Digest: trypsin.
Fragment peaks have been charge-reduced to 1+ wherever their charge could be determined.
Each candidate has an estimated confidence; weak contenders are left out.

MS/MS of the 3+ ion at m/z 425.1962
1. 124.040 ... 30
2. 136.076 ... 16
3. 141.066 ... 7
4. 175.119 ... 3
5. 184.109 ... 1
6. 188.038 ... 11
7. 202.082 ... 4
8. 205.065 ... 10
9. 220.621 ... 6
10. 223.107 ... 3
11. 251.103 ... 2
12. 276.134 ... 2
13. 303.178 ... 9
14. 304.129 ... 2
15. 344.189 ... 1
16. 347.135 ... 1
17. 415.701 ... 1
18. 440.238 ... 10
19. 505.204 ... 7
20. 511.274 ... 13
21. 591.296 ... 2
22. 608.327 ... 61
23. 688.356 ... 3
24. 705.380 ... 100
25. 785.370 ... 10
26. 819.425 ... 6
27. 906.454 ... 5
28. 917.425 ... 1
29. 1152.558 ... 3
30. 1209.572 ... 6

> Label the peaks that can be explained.
175.119 y1, 303.178 y3, 440.238 y4, 220.621 y4++, 511.274 y5, 608.327 y6, 705.380 y7, 819.425 y8, 906.454 y9, 205.065 b2, 591.296 y6-NH3, 688.356 y7-NH3, 1152.558 y11-CH4SO, 141.066 b2-CH4SO, 304.129 b3-CH4SO, 505.204 b5-CH4SO, 202.082 SN internal, 223.107 YS-CO internal, 251.103 YS internal, 136.076 Imm-Y

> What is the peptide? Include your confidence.
GM(ox)YSNPPAHGAR
Estimated confidence: 0.99